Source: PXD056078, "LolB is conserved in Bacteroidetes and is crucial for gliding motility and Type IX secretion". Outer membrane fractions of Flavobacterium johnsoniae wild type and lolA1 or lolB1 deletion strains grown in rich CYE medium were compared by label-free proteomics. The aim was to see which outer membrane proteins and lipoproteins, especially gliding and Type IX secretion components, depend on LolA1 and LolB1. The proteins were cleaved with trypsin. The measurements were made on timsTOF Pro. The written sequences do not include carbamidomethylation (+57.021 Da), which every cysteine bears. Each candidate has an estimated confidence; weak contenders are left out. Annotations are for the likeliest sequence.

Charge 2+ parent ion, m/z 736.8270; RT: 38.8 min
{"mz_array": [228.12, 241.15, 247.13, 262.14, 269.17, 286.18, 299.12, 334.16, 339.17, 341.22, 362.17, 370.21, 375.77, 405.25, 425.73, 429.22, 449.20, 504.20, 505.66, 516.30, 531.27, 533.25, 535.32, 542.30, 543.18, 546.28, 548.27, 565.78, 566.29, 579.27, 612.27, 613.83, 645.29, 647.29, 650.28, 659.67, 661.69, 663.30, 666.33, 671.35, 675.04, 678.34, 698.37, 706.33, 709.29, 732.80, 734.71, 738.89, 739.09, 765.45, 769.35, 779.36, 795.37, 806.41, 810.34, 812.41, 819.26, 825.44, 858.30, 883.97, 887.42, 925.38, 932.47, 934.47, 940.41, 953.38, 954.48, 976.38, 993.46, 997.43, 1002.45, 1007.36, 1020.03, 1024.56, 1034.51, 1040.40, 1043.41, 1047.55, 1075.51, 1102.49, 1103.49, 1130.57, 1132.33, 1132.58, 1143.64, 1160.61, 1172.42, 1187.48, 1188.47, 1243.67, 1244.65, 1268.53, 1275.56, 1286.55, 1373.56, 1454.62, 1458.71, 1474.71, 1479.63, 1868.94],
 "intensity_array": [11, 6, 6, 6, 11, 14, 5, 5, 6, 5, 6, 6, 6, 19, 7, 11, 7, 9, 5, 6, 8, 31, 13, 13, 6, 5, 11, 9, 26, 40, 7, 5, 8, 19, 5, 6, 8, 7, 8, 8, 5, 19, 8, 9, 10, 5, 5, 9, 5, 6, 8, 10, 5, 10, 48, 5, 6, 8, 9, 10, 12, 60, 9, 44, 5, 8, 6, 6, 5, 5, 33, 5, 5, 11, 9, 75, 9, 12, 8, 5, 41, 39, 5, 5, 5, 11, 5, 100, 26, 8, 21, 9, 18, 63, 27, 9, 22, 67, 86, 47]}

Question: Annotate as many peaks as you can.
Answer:
  286.18 b3
  533.25 y4
  548.27 b5
  645.29 b6-H2O
  647.29 y5
  663.30 b6
  925.38 y7
  940.41 b8
  997.43 b9
  1040.40 y8
  1187.48 y9
  1268.53 y10-H2O
  1286.55 y10

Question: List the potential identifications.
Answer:
1. VSVFDDYNGWDR | high
Probable co-eluting peptide: LNLPTGESLIGNDK/2 at m/z 735.89, with y2 262.14, b3 341.22, b8 812.41, y9 932.47, y11 1130.57